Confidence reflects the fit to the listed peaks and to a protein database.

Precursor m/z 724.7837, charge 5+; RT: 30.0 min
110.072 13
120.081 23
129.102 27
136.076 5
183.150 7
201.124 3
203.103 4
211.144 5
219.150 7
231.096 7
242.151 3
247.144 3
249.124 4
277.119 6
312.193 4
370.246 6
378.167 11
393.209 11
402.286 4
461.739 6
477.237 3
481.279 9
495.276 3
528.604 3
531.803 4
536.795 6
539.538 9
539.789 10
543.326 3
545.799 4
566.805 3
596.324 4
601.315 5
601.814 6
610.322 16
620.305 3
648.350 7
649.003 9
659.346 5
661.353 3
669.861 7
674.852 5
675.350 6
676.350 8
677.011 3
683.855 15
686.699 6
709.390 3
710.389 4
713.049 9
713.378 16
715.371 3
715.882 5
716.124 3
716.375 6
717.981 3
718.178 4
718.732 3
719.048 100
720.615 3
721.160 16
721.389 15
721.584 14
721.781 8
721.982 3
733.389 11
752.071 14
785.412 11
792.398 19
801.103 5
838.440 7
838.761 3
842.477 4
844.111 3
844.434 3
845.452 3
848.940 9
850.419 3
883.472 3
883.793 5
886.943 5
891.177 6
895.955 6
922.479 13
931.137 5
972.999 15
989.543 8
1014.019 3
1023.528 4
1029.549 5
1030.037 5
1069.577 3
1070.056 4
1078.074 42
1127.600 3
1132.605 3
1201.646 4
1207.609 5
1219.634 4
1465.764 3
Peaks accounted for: 402.286 -> y_3+ | 648.350 -> y_5+ | 785.412 -> y_6+ | 393.209 -> y_6++ | 922.479 -> y_7+ | 461.739 -> y_7++ | 1132.605 -> y_9+ | 566.805 -> y_9++ | 659.346 -> y_11++ | 792.398 -> y_13++ | 528.604 -> y_13+++ | 848.940 -> y_14++ | 972.999 -> y_16++ | 649.003 -> y_16+++ | 1029.549 -> y_17++ | 686.699 -> y_17+++ | 1078.074 -> y_18++ | 719.048 -> y_18+++ | 1127.600 -> y_19++ | 752.071 -> y_19+++ | 801.103 -> y_20+++ | 844.111 -> y_21+++ | 370.246 -> b_3+ | 842.477 -> b_8+ | 989.543 -> b_9+ | 495.276 -> b_9++ | 545.799 -> b_10++ | 1219.634 -> b_11+ | 610.322 -> b_11++ | 683.855 -> b_12++ | 1465.764 -> b_13+ | 733.389 -> b_13++ | 129.102 -> y_1-H2O+ | 536.795 -> b_10-H2O++ | 601.315 -> b_11-H2O++ | 601.814 -> b_11-NH3++ | 674.852 -> b_12-H2O++ | 675.350 -> b_12-NH3++ | 721.389 -> precursor-NH3^5 | 183.150 -> PL-CO internal | 203.103 -> ET-CO internal | 211.144 -> PL internal | 219.150 -> FV-CO internal | 231.096 -> ET internal | 242.151 -> IQ internal | 247.144 -> FV internal | 249.124 -> FT internal | 277.119 -> EF internal | 312.193 -> PLT internal | 378.167 -> FTE internal | 477.237 -> TEFV internal | 110.072 -> immonium H | 120.081 -> immonium F | 721.584 -> precursor-NH3^5 13C | 721.781 -> precursor-NH3^5 13C2 | 721.982 -> precursor-NH3^5 13C3
Candidate sequences:
* KIQKETGGFTEFVPLTFLHENAPLHHMDRVK (very strong)
Modifications: none
Formula: C165H255N45O45S
Calculated mass: 3618.8769 Da
Precursor error: +1.4 ppm
Share of listed intensity explained: 72%
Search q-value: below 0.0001
Protein match: 5-amino-6-(D-ribitylamino)uracil--L-tyrosine 4-hydroxyphenyl transferase 1 (cofH1, Q6M161)
Position in protein: 232-262
Precursor neutral mass: 3618.882 Da

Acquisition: The study covers Nitratidesulfovibrio vulgaris str. Hildenborough and Methanococcus maripaludis S2. Peptides were produced with trypsin as the protease. Acquisition details: instrument Orbitrap Exploris 480, fragmentation HCD.